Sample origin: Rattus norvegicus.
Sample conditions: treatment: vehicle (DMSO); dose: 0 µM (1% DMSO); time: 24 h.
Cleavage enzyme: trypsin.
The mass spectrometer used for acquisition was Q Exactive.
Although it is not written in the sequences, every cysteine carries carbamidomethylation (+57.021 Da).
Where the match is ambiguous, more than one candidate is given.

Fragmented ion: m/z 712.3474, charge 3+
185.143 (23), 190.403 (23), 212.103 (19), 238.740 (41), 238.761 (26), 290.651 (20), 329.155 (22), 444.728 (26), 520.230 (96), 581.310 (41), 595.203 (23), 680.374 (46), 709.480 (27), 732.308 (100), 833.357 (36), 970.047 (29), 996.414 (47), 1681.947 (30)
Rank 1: TATHAVVFAQLYTPDGQCR
P(correct): 0.90
Runners-up: nothing close
Mods: only the fixed ones
Elemental formula: C93H143N27O29S
Calculated mass: 2134.0266 Da
Mass error: -2.9 ppm
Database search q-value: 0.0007
Protein: Peroxisomal acyl-coenzyme A oxidase 3 (Acox3, Q63448)
Measured neutral mass: 2134.020 Da
Marked peaks:
520.230: y4
581.310: b6
680.374: b7
732.308: y6
833.357: y7
996.414: y8